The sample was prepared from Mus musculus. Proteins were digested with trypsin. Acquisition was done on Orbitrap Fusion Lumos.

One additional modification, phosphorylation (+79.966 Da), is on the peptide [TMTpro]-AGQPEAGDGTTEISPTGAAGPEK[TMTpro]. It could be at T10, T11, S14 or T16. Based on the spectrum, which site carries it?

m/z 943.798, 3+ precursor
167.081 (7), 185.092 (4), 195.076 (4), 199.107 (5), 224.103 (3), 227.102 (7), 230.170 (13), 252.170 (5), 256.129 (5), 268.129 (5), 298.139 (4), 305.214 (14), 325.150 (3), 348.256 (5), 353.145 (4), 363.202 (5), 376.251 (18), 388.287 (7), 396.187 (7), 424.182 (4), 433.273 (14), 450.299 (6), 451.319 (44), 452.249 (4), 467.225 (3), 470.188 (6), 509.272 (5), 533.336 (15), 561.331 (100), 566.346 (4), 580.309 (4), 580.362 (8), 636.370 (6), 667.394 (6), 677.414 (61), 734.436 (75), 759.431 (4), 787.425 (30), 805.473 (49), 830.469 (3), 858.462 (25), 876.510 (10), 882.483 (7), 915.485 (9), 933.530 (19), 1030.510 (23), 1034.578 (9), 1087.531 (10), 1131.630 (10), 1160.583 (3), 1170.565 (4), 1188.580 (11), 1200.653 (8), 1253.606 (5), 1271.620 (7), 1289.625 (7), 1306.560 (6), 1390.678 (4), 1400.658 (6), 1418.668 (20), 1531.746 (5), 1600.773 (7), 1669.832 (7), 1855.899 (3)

The observation of y8 at 1034.578 and y9 at 1131.630 is consistent with S14 and inconsistent with T16. For b11 at 1289.625, b12 at 1418.668 and b13 at 1531.746, S14 gives a match and placement on T11 gives none. Fits S14, not T10: b10 at 1188.580, b11 at 1289.625 and b12 at 1418.668. With the modification at S14, the peptide reads [TMTpro]-AGQPEAGDGTTEIS[Phospho]PTGAAGPEK[TMTpro].

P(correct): 0.99
Identified fragments: 199.11 is int(PT), 227.10 is int(PE), 256.13 is int(PTG), 298.14 is int(PEA), 305.21 is cleaved tag, 348.26 is a1, 376.25 is b1, 433.27 is b2, 451.32 is y1, 470.19 is int(PEAGD), 533.34 is a3, 561.33 is b3, 580.36 is y2, 677.41 is y3, 734.44 is y4, 759.43 is a5, 787.43 is b5, 805.47 is y5, 830.47 is a6, 858.46 is b6, 876.51 is y6, 915.49 is b7, 933.53 is y7, 1030.51 is b8, 1034.58 is y8, 1087.53 is b9, 1131.63 is y9, 1160.58 is a10, 1170.57 is b10-18, 1188.58 is b10, 1200.65 is y10-98, 1271.62 is b11-18, 1289.63 is b11, 1390.68 is a12, 1400.66 is b12-18, 1418.67 is b12, 1531.75 is b13, 1600.77 is b14-98, 1855.90 is b17-98